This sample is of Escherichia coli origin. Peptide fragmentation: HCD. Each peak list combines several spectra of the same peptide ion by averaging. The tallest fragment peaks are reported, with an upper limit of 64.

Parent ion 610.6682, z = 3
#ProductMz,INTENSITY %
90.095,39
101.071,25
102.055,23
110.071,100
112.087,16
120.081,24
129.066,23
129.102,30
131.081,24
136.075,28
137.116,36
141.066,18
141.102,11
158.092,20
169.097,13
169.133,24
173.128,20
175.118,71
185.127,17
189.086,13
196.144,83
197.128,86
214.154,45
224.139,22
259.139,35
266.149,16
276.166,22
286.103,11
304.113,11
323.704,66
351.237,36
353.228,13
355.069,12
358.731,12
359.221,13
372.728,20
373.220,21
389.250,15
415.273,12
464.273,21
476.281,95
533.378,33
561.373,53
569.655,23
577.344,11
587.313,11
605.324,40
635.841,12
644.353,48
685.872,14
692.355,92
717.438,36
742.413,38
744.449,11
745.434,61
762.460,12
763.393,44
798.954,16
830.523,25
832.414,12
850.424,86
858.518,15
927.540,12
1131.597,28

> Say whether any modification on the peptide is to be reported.
Yes, the peptide carries carbamidomethylation on M4.

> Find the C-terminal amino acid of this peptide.
Arginine, i.e. R.

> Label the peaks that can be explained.
175.118 = y1+ +R, 276.166 = y2+ +T, 389.250 = y3+ +I, 476.281 = y4+ +S, 605.324 = y5+ +E, 692.355 = y6+ +S, 763.393 = y7+ +A, 850.424 = y8+ +S, 1131.597 = y11+ +PAI, 644.353 = y12++ +R, 158.092 = y1-NH3+, 259.139 = y2-NH3+, 587.313 = y5-H2O+, 832.414 = y8-H2O+, 635.841 = y12-NH3++, 224.139 = b2-H2O+, 101.071 = a1+, 214.154 = a2+, 286.103 = int SES-H2O, 304.113 = int SES, 102.055 = imm(E), 112.087 = imm(R-NH3)

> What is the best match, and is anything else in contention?
QLLM(+57.02)RPAISASESITR - 99%

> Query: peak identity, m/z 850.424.
The peak at m/z 850.424 is the ion y8+, which here means the last 8 residues (SASESITR), charge 1+.

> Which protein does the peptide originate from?
Histidinol dehydrogenase (hisD, P06988), residues 19 to 34.

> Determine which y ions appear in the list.
y1, y2, y3, y4, y5, y6, y7, y8, y11 and y12.